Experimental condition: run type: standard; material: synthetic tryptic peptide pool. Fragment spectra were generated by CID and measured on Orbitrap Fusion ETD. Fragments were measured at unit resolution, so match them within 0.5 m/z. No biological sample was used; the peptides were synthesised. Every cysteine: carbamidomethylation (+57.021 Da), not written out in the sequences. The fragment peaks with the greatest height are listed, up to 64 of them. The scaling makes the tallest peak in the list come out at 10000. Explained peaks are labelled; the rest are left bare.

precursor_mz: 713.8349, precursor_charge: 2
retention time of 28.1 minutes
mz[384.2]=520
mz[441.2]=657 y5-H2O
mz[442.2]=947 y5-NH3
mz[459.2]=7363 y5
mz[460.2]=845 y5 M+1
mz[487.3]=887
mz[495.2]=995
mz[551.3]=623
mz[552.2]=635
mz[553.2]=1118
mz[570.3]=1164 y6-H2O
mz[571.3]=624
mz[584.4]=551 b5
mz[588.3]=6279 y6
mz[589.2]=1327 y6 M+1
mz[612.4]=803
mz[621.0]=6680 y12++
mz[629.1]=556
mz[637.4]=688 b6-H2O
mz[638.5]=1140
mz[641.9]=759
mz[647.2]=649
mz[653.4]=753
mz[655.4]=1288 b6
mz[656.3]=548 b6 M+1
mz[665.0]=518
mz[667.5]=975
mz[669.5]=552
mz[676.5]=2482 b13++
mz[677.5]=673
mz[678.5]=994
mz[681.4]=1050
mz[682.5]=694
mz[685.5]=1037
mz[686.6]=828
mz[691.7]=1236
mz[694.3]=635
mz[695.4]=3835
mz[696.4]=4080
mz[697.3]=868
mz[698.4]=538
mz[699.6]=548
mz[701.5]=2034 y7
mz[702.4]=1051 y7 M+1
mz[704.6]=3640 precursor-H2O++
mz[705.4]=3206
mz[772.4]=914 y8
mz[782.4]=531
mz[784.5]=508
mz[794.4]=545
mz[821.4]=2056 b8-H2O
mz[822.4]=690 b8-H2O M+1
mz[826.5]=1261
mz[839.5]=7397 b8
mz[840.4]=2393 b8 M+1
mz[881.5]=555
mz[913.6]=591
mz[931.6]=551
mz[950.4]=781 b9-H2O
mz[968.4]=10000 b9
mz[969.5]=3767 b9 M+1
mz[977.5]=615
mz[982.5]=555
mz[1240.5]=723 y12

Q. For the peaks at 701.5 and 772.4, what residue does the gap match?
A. Gap 70.9: alanine (A), residue mass 71.0.

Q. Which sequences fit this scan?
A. {"SVPHYAAIEPDGNG": 0.99}